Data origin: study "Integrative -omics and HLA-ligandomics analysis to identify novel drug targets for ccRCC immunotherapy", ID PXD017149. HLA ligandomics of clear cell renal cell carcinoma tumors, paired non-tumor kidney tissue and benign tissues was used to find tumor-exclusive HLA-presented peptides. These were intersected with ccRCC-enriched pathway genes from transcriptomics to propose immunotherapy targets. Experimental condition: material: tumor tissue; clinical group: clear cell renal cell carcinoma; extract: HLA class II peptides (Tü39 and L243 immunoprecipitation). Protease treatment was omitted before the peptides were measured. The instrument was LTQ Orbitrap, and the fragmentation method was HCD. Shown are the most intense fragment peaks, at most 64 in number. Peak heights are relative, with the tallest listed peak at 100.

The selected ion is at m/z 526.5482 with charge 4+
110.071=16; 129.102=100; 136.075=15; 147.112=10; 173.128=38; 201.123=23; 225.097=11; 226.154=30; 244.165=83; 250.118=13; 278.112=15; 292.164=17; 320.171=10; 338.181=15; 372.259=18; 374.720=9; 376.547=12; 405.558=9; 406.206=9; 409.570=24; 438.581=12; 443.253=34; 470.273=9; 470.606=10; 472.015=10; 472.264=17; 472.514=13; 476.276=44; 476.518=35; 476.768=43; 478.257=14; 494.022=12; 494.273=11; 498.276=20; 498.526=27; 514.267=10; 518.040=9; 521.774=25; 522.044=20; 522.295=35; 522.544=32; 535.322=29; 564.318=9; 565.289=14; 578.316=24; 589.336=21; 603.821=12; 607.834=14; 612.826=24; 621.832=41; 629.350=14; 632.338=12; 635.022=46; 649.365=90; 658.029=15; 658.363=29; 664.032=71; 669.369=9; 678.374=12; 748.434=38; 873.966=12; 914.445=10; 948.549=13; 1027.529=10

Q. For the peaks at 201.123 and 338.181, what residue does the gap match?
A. Gap: 137.058 | Match: histidine (H) | Residue mass: 137.059

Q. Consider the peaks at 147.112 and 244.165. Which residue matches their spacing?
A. For a gap of 97.053, the match is proline (P), with residue mass 97.053.

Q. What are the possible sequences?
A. LSHLRQYEKSIVNYKPK
P(correct): 0.99

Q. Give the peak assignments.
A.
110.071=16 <Imm-H>; 129.102=100 <y1-H2O>; 136.075=15 <Imm-Y>; 147.112=10 <y1>; 173.128=38 <a2>; 201.123=23 <b2>; 225.097=11 <SH internal>; 226.154=30 <y2-H2O>; 244.165=83 <y2>; 250.118=13 <NY-CO internal>; 278.112=15 <NY internal>; 292.164=17 <YK internal>; 320.171=10 <b3-H2O>; 338.181=15 <b3>; 372.259=18 <y3>; 374.720=9 <y6(2+)>; 376.547=12 <?>; 405.558=9 <?>; 406.206=9 <NYK internal>; 409.570=24 <?>; 438.581=12 <?>; 443.253=34 <?>; 470.273=9 <?>; 470.606=10 <?>; 472.015=10 <?>; 472.264=17 <?>; 472.514=13 <?>; 476.276=44 <?>; 476.518=35 <y15(4+)>; 476.768=43 <y15(4+) M+1>; 478.257=14 <?>; 494.022=12 <?>; 494.273=11 <?>; 498.276=20 <y16(4+)>; 498.526=27 <y16(4+) M+1>; 514.267=10 <b8(2+)>; 518.040=9 <?>; 521.774=25 <?>; 522.044=20 <precursor-H2O(4+)>; 522.295=35 <precursor-NH3(4+)>; 522.544=32 <precursor-NH3(4+) M+1>; 535.322=29 <y4>; 564.318=9 <?>; 565.289=14 <?>; 578.316=24 <b9(2+)>; 589.336=21 <y14(3+)>; 603.821=12 <?>; 607.834=14 <?>; 612.826=24 <b10-H2O(2+)>; 621.832=41 <b10(2+)>; 629.350=14 <?>; 632.338=12 <y5-NH3>; 635.022=46 <y15(3+)>; 649.365=90 <y5>; 658.029=15 <?>; 658.363=29 <?>; 664.032=71 <y16(3+)>; 669.369=9 <b11-H2O(2+)>; 678.374=12 <b11(2+)>; 748.434=38 <y6>; 873.966=12 <?>; 914.445=10 <?>; 948.549=13 <y8>; 1027.529=10 <b8>